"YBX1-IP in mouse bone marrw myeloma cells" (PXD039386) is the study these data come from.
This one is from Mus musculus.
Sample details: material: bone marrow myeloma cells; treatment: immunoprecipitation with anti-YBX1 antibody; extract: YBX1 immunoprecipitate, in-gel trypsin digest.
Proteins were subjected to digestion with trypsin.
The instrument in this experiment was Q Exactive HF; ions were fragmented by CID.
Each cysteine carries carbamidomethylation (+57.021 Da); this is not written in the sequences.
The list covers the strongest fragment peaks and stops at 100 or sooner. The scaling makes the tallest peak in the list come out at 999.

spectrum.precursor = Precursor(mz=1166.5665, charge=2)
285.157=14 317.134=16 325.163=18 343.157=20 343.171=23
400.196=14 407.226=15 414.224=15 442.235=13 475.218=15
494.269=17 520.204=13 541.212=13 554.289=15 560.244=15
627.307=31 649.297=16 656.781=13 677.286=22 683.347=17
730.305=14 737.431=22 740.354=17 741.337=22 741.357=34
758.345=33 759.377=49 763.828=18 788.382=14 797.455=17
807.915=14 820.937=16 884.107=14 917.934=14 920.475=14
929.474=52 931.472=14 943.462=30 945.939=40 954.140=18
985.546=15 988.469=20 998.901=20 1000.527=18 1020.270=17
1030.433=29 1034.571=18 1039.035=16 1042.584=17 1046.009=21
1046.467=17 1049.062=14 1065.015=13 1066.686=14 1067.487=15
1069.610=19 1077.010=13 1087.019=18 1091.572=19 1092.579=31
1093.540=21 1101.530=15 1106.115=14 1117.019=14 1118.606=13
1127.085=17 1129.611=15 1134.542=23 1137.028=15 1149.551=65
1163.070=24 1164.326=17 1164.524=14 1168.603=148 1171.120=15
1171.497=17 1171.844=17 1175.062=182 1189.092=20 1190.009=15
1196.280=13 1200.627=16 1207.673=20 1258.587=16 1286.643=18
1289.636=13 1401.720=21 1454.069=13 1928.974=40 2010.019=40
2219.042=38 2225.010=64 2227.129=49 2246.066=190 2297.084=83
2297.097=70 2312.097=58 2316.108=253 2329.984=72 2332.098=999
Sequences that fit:
1. ENVVGQMGWSDSLGLNNGDLAR: very likely
Mods: none
Molecular formula: C97H154N30O35S
Calculated mass: 2331.0914 Da
Precursor error: +11.6 ppm
Cleavages seen: 8 of 21
Taxon: Mus musculus
Explained peaks:
  343.157 b3
  442.235 b4
  627.307 b6
  741.337 b7-NH3
  741.357 y7-H2O
  758.345 b7
  759.377 y7
  929.474 y9
  945.939 y18^2+
  1042.584 y10
  1093.540 y21-NH3^2+
  1129.611 y11
  2332.098 precursor